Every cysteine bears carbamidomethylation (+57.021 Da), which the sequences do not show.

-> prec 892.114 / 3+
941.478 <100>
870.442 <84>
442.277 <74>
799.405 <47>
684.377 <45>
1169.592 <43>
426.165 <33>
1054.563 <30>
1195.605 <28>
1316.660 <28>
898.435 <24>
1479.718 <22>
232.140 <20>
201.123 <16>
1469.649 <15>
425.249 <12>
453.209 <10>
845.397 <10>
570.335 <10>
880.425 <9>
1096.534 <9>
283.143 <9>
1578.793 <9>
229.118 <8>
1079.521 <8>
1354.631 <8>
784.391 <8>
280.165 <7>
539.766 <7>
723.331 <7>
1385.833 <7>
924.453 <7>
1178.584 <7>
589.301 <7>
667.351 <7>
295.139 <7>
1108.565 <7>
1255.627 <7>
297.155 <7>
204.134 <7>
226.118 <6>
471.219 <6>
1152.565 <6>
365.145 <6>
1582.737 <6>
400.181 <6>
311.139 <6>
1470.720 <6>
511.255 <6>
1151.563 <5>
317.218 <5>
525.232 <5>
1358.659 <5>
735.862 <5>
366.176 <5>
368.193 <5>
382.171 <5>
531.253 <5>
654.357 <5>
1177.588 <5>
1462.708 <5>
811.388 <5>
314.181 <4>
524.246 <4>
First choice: SSGPAAANKNPTVYFDIAADNQPLGR, probability 0.99
Modifications: none; Elemental formula: C116H180N34O39; Calculated mass: 2673.3147 Da; Explained intensity: 84%; Measured neutral mass: 2673.320 Da; Specificity: one end was not made by the enzyme; Order not fixed by the main ion series: S1-A5, A7-K9, P11-T12, P23-L24, G25-R26
Explained peaks:
  201.123 int. TV
  226.118 int. QP
  229.118 int. DI
  232.140 y2
  297.155 int. GPAA
  311.139 b4-H2O
  314.181 int. ANK
  382.171 b5-H2O
  400.181 b5
  425.249 y4-NH3
  426.165 int. YFD
  442.277 y4
  453.209 b6-H2O
  471.219 b6
  511.255 int. TVYF
  524.246 b7-H2O
  525.232 int. VYFD
  539.766 b12-H2O++
  570.335 y5
  589.301 b13-H2O++
  667.351 y6-NH3
  684.377 y6
  723.331 int. PTVYFD
  784.391 b9
  799.405 y7
  870.442 y8
  880.425 b10-H2O
  898.435 b10
  924.453 y9-NH3
  941.478 y9
  1054.563 y10
  1096.534 b12
  1152.565 y11-NH3
  1169.592 y11
  1177.588 b13-H2O
  1178.584 b13-NH3
  1195.605 b13
  1316.660 y12
  1358.659 b14
  1479.718 y13
  1578.793 y14

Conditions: In terms of species, the sample is from Dicentrarchus labrax. The sample: material: liver; time: 85 days of feeding. The peptides come from proteins digested with trypsin. Run on Q Exactive.